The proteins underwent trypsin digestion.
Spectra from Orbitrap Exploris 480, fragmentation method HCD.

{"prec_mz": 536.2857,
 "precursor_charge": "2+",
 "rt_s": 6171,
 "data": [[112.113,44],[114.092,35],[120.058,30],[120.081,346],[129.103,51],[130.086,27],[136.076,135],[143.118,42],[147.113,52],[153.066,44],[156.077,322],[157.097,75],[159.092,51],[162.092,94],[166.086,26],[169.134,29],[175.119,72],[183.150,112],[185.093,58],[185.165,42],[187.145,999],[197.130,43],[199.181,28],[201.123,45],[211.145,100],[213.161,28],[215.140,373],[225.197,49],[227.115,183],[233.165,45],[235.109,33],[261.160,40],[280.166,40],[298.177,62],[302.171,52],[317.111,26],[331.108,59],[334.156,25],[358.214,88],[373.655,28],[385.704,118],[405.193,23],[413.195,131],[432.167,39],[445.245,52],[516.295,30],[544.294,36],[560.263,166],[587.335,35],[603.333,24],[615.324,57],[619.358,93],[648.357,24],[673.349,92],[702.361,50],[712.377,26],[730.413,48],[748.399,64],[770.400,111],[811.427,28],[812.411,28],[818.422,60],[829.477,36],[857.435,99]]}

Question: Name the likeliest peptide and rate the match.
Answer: TLSPLFWAH
Confidence: high
Other candidates: -

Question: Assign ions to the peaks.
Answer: immonium F (120.081) | y1 (156.077) | internal SP-CO (157.097) | immonium W (159.092) | internal PL-CO (183.150) | internal SP (185.093) | a2 (187.145) | b2-H2O (197.130) | internal LS (201.123) | internal PL (211.145) | b2 (215.140) | y2 (227.115) | internal LF-CO (233.165) | internal LF (261.160) | internal LSP-H2O (280.166) | internal LSP (298.177) | b3 (302.171) | internal FW (334.156) | internal PLF (358.214) | y6 2+ (385.704) | internal FWA (405.193) | y3 (413.195) | internal SPLF (445.245) | internal PLFW (544.294) | y4 (560.263) | y5 (673.349) | y6 (770.400) | y7 (857.435)

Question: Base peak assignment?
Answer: m/z 187.145: a2, the first 2 residues (TL), charge 1+, minus CO.

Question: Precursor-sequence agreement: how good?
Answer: The calculated m/z comes out at 536.2847, for an error of +1.8 ppm.

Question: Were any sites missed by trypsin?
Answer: Missed cleavages: none.